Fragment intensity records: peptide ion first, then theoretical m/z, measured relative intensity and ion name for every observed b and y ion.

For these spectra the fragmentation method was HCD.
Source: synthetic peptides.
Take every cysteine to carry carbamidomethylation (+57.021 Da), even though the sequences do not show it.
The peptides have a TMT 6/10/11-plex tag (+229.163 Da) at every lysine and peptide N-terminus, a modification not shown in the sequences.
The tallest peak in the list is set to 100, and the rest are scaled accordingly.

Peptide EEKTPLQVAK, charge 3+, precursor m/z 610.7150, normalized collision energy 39
359.213 = 22 [b1]
376.276 = 49 [y1]
423.260 = 23 [b3 2+]
442.792 = 3 [y6 2+]
447.313 = 78 [y2]
473.784 = 54 [b4 2+]
488.255 = 17 [b2]
493.316 = 6 [y7 2+]
522.310 = 7 [b5 2+]
546.381 = 53 [y3]
578.853 = 56 [b6 2+]
642.882 = 100 [b7 2+]
671.945 = 10 [y8 2+]
674.440 = 40 [y4]
692.416 = 29 [b8 2+]
727.935 = 15 [b9 2+]
736.466 = 14 [y9 2+]
787.524 = 10 [y5]
845.513 = 8 [b3]
884.577 = 40 [y6]
946.561 = 7 [b4]
985.624 = 8 [y7]
1156.698 = 3 [b6]

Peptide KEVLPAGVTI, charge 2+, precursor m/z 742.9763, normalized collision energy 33
132.102 = 2 [y1]
233.150 = 28 [y2]
513.342 = 10 [b5 2+]
548.860 = 28 [b6 2+]
557.329 = 17 [y6]
577.371 = 100 [b7 2+]
587.428 = 3 [b1]
626.905 = 85 [b8 2+]
670.413 = 2 [y7]
677.429 = 39 [b9 2+]
716.471 = 5 [b2]
815.539 = 11 [b3]
928.623 = 25 [b4]
1096.713 = 3 [b6]
1153.734 = 6 [b7]
1252.803 = 6 [b8]

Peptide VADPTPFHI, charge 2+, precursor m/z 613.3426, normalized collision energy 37
257.145 = 1 [y4 2+]
269.161 = 51 [y2]
329.239 = 11 [b1]
400.276 = 9 [b2]
416.229 = 3 [y3]
513.282 = 14 [y4]
515.303 = 100 [b3]
547.795 = 3 [b8 2+]
612.355 = 5 [b4]
614.330 = 1 [y5]
711.382 = 6 [y6]
713.403 = 32 [b5]
810.456 = 1 [b6]
957.524 = 21 [b7]

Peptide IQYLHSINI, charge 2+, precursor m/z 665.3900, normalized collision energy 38
246.145 = 10 [y2]
343.254 = 11 [b1]
442.763 = 65 [b5 2+]
471.313 = 27 [b2]
486.279 = 63 [b6 2+]
542.821 = 3 [b7 2+]
583.320 = 3 [y5]
599.843 = 6 [b8 2+]
634.376 = 65 [b3]
747.460 = 100 [b4]
884.519 = 8 [b5]
971.551 = 3 [b6]

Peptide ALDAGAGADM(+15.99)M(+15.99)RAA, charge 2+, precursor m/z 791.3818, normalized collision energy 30
301.207 = 28 [b1]
317.193 = 5 [y3]
414.291 = 19 [b2]
464.229 = 2 [y4]
529.318 = 100 [b3]
600.355 = 15 [b4]
611.264 = 24 [y5]
641.282 = 1 [y13 2+]
657.377 = 9 [b5]
711.339 = 9 [b12 2+]
728.414 = 21 [b6]
746.858 = 5 [b13 2+]
785.435 = 7 [b7]
856.473 = 7 [b8]
971.500 = 41 [b9]
982.408 = 3 [y10]
1053.445 = 15 [y11]
1118.535 = 2 [b10]
1168.472 = 3 [y12]
1281.556 = 4 [y13]

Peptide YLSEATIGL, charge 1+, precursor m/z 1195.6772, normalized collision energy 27
393.234 = 19 [b1]
506.318 = 25 [b2]
593.350 = 16 [b3]
722.392 = 43 [b4]
793.429 = 57 [b5]
894.477 = 99 [b6]
1007.561 = 100 [b7]
1064.583 = 36 [b8]

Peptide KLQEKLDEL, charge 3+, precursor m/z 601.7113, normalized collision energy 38
132.102 = 12 [y1]
294.218 = 100 [b1 2+]
350.760 = 62 [b2 2+]
414.789 = 100 [b3 2+]
479.310 = 87 [b4 2+]
587.428 = 37 [b1]
657.939 = 50 [b5 2+]
771.995 = 25 [b7 2+]
846.513 = 37 [y5]
957.613 = 12 [b4]
975.556 = 37 [y6]
1103.615 = 25 [y7]
1216.699 = 25 [y8]

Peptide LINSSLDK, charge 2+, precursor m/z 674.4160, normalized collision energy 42
343.254 = 100 [b1]
376.276 = 90 [y1]
456.338 = 29 [b2]
491.303 = 20 [y2]
570.381 = 20 [b3]
604.387 = 9 [y3]
657.413 = 10 [b4]
691.419 = 10 [y4]
744.445 = 10 [b5]
778.451 = 10 [y5]
857.529 = 3 [b6]
892.494 = 11 [y6]
972.556 = 10 [b7]
1005.578 = 6 [y7]

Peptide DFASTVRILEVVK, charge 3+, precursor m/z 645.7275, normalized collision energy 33
345.197 = 62 [b1]
376.276 = 100 [y1]
475.344 = 66 [y2]
492.266 = 18 [b2]
503.780 = 76 [b7 2+]
563.303 = 17 [b3]
574.413 = 54 [y3]
681.385 = 59 [b10 2+]
686.940 = 12 [y10 2+]
703.455 = 56 [y4]
722.458 = 16 [y11 2+]
730.919 = 30 [b11 2+]
751.382 = 37 [b5]
780.453 = 35 [b12 2+]
795.993 = 98 [y12 2+]
816.539 = 32 [y5]
929.623 = 24 [y6]

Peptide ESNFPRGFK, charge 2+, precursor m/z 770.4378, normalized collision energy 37
359.213 = 61 [b1]
376.276 = 67 [y1]
417.263 = 28 [y5 2+]
446.245 = 24 [b2]
480.759 = 9 [b6 2+]
490.798 = 19 [y6 2+]
509.269 = 5 [b7 2+]
523.344 = 16 [y2]
547.819 = 11 [y7 2+]
560.288 = 56 [b3]
580.366 = 57 [y3]
582.804 = 14 [b8 2+]
591.335 = 100 [y8 2+]
707.356 = 58 [b4]
804.409 = 7 [b5]
833.519 = 28 [y5]
960.510 = 17 [b6]
980.588 = 15 [y6]
1094.631 = 8 [y7]
1164.600 = 28 [b8]
1181.663 = 39 [y8]

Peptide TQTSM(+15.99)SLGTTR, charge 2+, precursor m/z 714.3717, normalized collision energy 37
175.119 = 100 [y1]
276.167 = 29 [y2]
331.218 = 76 [b1]
434.236 = 12 [y4]
459.276 = 45 [b2]
547.320 = 33 [y5]
560.324 = 33 [b3]
634.352 = 31 [y6]
794.392 = 10 [b5]
868.419 = 12 [y8]
881.424 = 22 [b6]
969.467 = 12 [y9]
1152.577 = 14 [b9]

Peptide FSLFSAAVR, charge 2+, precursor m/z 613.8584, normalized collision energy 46
175.119 = 100 [y1]
274.187 = 9 [y2]
345.224 = 7 [y3]
377.239 = 28 [b1]
416.262 = 9 [y4]
464.271 = 53 [b2]
503.294 = 9 [y5]
577.355 = 68 [b3]
650.362 = 10 [y6]
724.423 = 41 [b4]
763.446 = 8 [y7]
811.455 = 48 [b5]
850.478 = 16 [y8]
882.492 = 18 [b6]
953.529 = 7 [b7]

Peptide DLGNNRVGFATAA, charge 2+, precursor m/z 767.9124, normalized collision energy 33
161.092 = 16 [y2]
262.140 = 8 [y3]
345.197 = 100 [b1]
450.248 = 33 [b6 2+]
458.281 = 26 [b2]
499.783 = 3 [b7 2+]
515.303 = 15 [b3]
528.293 = 8 [b8 2+]
601.828 = 18 [b9 2+]
629.346 = 22 [b4]
637.346 = 27 [b10 2+]
687.870 = 42 [b11 2+]
723.389 = 27 [b12 2+]
743.389 = 14 [b5]
792.436 = 7 [y8]
899.490 = 2 [b6]
906.479 = 7 [y9]
1020.522 = 4 [y10]
1077.544 = 19 [y11]
1190.628 = 61 [y12]
1202.648 = 3 [b9]